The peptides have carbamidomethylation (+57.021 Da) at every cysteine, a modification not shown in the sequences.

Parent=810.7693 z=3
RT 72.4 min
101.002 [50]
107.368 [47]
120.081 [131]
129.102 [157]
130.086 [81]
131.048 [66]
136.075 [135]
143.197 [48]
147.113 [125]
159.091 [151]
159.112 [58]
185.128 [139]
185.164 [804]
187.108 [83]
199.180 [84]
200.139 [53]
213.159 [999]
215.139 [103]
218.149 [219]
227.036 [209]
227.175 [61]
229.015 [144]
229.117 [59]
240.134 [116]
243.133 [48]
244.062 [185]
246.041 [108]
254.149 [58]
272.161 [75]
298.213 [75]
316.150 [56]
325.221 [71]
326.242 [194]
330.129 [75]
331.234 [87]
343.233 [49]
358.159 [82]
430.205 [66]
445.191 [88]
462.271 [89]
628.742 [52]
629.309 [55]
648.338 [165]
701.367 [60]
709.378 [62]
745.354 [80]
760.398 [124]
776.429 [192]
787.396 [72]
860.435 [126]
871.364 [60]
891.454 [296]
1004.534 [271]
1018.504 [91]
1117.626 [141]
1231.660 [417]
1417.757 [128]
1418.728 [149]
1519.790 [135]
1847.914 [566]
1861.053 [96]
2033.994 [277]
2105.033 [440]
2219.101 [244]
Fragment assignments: {"147.11": "y(1) +K", "218.15": "y(2) +A", "331.23": "y(3) +I", "462.27": "y(4) +M", "648.34": "y(6) +GE", "776.43": "y(7) +K", "891.45": "y(8) +D", "1004.53": "y(9) +L", "1117.63": "y(10) +L", "1231.66": "y(11) +N", "1417.76": "y(12) +W", "709.38": "y(12)(2+)", "1847.91": "y(16)", "2033.99": "y(18) +SV", "2105.03": "y(19) +A", "213.16": "b(2) +VL", "326.24": "b(3) +L", "129.10": "y(1)-H2O", "130.09": "y(1)-NH3", "200.14": "y(2)-H2O", "185.16": "a(2)", "159.11": "SV-CO internal", "185.13": "LA internal", "187.11": "SV internal", "199.18": "LL-CO internal", "227.18": "LL internal", "229.12": "VE internal", "254.15": "LAS-H2O internal", "272.16": "LAS internal", "298.21": "LLA internal", "316.15": "SVE internal", "330.13": "EEA internal", "358.16": "VEE internal", "445.19": "SVEE internal", "159.09": "immonium W"}
Rank 1: VLLASVEEATWNLLDKGEMIAK (99%)
Molecular formula: C109H180N26O34S
Calculated monoisotopic mass: 2429.2876 Da
Precursor mass error: -0.6 ppm
Cleavages seen: 15 of 21
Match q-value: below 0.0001
From protein: Catenin alpha-3 (Ctnna3, Q65CL1)
Species: Mus musculus
Order taken from the database: V1-L2, S5-V6, E7-T10, G17-E18

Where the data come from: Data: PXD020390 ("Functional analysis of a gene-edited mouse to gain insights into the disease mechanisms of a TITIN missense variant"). Organism: Mus musculus. Conditions of this sample: material: heart. Protein cleavage by trypsin. Instrument | Q Exactive.